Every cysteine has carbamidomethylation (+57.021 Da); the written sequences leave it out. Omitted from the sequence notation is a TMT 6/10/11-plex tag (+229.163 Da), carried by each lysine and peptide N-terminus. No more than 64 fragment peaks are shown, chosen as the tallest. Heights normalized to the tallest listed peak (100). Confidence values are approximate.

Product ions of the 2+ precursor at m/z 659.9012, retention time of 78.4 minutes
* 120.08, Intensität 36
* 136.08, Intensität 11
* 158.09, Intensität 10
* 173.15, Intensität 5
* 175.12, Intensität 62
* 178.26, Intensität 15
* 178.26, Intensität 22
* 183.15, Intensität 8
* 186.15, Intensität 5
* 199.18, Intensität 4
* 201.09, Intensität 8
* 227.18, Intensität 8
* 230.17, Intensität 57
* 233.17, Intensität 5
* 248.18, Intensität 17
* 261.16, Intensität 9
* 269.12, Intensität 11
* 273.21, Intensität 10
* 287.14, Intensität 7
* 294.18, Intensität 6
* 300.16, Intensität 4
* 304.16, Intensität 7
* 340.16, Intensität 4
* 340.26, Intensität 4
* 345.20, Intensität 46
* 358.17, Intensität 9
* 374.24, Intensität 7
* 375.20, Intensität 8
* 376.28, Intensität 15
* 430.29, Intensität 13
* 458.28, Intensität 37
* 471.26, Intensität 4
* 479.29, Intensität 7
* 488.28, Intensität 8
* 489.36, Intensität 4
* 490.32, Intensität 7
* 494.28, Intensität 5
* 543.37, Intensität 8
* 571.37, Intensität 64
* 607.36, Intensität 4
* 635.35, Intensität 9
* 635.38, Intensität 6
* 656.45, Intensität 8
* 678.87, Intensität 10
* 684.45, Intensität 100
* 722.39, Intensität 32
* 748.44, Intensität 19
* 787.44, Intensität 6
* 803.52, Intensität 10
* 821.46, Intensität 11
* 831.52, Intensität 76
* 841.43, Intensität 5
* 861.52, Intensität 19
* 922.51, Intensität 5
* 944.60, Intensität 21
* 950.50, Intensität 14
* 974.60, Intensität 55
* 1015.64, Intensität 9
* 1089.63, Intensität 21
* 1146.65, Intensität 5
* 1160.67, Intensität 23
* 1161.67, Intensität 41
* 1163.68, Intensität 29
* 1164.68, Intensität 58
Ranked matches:
* DLLLFLAER: near certain
Formula: C59[13C]4H104N13[15N]O16; Precursor error: +1.5 ppm; Bond coverage: 8 of 8; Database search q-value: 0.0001; Measured neutral mass: 1317.788 Da
Matched peaks:
* 120.08, Intensität 36 = imm F
* 136.08, Intensität 11 = ?
* 158.09, Intensität 10 = y1-NH3
* 173.15, Intensität 5 = ?
* 175.12, Intensität 62 = y1
* 178.26, Intensität 15 = ?
* 178.26, Intensität 22 = ?
* 183.15, Intensität 8 = ?
* 186.15, Intensität 5 = ?
* 199.18, Intensität 4 = LL-CO internal
* 201.09, Intensität 8 = AE internal
* 227.18, Intensität 8 = LL internal
* 230.17, Intensität 57 = tag ion
* 233.17, Intensität 5 = LF-CO internal
* 248.18, Intensität 17 = ?
* 261.16, Intensität 9 = LF internal
* 269.12, Intensität 11 = ?
* 273.21, Intensität 10 = ?
* 287.14, Intensität 7 = y2-NH3
* 294.18, Intensität 6 = ?
* 300.16, Intensität 4 = ?
* 304.16, Intensität 7 = y2
* 340.16, Intensität 4 = ?
* 340.26, Intensität 4 = LLL internal
* 345.20, Intensität 46 = b1
* 358.17, Intensität 9 = y3-NH3
* 374.24, Intensität 7 = LLF internal
* 375.20, Intensität 8 = y3
* 376.28, Intensität 15 = ?
* 430.29, Intensität 13 = a2
* 458.28, Intensität 37 = b2
* 471.26, Intensität 4 = y4-NH3
* 479.29, Intensität 7 = ?
* 488.28, Intensität 8 = y4
* 489.36, Intensität 4 = ?
* 490.32, Intensität 7 = ?
* 494.28, Intensität 5 = ?
* 543.37, Intensität 8 = a3
* 571.37, Intensität 64 = b3
* 607.36, Intensität 4 = ?
* 635.35, Intensität 9 = y5
* 635.38, Intensität 6 = ?
* 656.45, Intensität 8 = a4
* 678.87, Intensität 10 = ?
* 684.45, Intensität 100 = b4
* 722.39, Intensität 32 = ?
* 748.44, Intensität 19 = y6
* 787.44, Intensität 6 = ?
* 803.52, Intensität 10 = a5
* 821.46, Intensität 11 = ?
* 831.52, Intensität 76 = b5
* 841.43, Intensität 5 = ?
* 861.52, Intensität 19 = y7
* 922.51, Intensität 5 = ?
* 944.60, Intensität 21 = b6
* 950.50, Intensität 14 = ?
* 974.60, Intensität 55 = y8
* 1015.64, Intensität 9 = b7
* 1089.63, Intensität 21 = ?
* 1146.65, Intensität 5 = ?
* 1160.67, Intensität 23 = ?
* 1161.67, Intensität 41 = ?
* 1163.68, Intensität 29 = ?
* 1164.68, Intensität 58 = ?

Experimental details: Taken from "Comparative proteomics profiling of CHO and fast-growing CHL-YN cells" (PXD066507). The biological material was derived from Cricetulus griseus. Proteins were proteolysed with trypsin. Fragment spectra were generated by HCD and measured on Orbitrap Fusion Lumos.